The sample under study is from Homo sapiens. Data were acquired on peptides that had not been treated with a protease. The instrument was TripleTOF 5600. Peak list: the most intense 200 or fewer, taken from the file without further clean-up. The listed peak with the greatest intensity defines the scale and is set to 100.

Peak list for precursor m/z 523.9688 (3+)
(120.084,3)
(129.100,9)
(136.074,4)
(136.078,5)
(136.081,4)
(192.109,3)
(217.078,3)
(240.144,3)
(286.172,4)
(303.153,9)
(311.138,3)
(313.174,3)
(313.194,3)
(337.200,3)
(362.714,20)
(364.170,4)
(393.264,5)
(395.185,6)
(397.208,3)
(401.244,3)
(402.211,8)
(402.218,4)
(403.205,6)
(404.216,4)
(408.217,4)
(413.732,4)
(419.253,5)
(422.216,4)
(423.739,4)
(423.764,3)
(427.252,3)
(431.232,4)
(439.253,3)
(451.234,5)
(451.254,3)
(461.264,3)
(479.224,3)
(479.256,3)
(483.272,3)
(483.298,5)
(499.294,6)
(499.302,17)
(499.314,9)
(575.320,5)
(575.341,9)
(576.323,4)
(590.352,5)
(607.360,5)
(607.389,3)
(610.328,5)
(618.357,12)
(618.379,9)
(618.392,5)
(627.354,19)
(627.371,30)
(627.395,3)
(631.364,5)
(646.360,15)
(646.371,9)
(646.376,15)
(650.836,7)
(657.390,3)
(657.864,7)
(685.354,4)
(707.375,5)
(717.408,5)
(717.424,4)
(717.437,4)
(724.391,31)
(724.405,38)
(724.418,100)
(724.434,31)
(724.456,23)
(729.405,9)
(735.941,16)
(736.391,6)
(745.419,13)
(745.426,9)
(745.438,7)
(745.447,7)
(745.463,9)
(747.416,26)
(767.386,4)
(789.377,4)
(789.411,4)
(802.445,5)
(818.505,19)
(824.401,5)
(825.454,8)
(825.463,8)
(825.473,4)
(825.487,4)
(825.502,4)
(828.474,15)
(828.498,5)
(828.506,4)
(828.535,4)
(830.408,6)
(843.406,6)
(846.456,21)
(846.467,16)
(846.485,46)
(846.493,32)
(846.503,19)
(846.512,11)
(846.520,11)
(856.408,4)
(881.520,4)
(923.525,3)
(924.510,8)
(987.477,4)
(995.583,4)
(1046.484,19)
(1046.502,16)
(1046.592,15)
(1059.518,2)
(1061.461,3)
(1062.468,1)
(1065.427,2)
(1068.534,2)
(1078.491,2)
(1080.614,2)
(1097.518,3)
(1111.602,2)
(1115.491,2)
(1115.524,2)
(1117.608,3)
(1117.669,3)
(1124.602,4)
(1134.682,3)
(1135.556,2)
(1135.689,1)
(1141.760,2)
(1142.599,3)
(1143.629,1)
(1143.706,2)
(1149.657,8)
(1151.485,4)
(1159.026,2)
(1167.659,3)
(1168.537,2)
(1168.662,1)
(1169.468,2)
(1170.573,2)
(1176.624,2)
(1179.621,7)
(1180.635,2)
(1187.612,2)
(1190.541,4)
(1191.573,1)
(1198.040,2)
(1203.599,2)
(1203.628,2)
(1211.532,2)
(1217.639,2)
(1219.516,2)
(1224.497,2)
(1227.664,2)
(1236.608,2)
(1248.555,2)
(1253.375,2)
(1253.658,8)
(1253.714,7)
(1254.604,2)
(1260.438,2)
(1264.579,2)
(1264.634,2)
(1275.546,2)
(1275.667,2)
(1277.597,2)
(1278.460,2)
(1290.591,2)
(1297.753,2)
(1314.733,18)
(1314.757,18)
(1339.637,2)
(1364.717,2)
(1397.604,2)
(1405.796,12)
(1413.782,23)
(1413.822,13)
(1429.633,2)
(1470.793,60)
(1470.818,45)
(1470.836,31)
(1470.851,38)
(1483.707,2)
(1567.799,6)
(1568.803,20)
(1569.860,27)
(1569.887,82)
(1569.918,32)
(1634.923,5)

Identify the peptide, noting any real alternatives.
1) VEKAAKPTTTPEVKA - 95%

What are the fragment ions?
b7^2 = 362.714; y8^2 = 423.739; b5 = 499.294; y12^2 = 607.360; b12-H2O^2 = 618.357; b12^2 = 627.354; b6 = 627.371; b7 = 724.434; y14^2 = 735.941; y7 = 745.419; b8 = 825.463; y8-H2O = 828.474; y8 = 846.456; b11 = 1124.602; y11 = 1142.599; b12-NH3 = 1236.608; b12 = 1253.658; y14 = 1470.818; precursor = 1569.887

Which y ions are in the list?
y7, y8, y11, y12 and y14.

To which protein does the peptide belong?
Microtubule-associated protein 1B (MAP1B, P46821), residues 2296 to 2310.